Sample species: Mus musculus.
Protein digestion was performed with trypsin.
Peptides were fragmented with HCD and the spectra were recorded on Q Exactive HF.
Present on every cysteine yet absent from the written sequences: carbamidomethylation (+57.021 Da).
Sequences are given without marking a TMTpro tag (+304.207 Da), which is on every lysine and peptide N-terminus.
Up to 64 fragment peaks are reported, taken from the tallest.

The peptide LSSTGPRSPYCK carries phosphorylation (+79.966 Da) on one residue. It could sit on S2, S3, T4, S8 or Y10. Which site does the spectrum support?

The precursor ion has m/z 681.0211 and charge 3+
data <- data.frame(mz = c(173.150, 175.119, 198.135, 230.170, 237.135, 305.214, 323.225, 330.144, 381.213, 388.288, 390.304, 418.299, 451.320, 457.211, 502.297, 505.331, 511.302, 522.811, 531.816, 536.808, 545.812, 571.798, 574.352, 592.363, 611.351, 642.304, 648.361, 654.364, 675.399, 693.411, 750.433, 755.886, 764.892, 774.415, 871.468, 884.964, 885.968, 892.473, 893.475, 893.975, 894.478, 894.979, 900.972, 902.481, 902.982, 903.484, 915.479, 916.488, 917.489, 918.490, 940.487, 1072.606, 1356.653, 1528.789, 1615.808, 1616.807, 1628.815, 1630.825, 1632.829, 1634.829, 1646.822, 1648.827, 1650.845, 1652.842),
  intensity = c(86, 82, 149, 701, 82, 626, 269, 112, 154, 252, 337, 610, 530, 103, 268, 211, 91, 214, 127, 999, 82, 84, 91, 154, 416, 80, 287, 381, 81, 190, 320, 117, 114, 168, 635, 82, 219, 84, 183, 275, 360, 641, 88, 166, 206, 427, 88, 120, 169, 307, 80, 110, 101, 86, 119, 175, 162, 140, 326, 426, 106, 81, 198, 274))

LSSTGPRS[Phospho]PYCK, with S8 as the site. The modification must be on S8, not on Y10, to fit y3+ at 774.415 and y4+ at 871.468. b7++ at 502.297, b4+ at 693.411 and b5+ at 750.433 can be explained by S8 but not by T4. ion(s): b7++ at 502.297, b4+ at 693.411 and b5+ at 750.433 | fits: S8 | does not fit: S3.

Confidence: almost certain, 99%
Peak labels:
* 536.808 = b8-H3PO4++
* 871.468 = y4+
* 305.214 = cleaved tag
* 418.299 = b1+
* 451.320 = y1+
* 611.351 = y2+
* 390.304 = a1+
* 750.433 = b5+
* 648.361 = p-H3PO4+++
* 502.297 = b7++
* 505.331 = b2+
* 693.411 = b4+
* 774.415 = y3+
* 592.363 = b3+
* 1072.606 = b8-H3PO4+
* 574.352 = b3-H2O+
* 675.399 = b4-H2O+
* 940.487 = y5-H3PO4+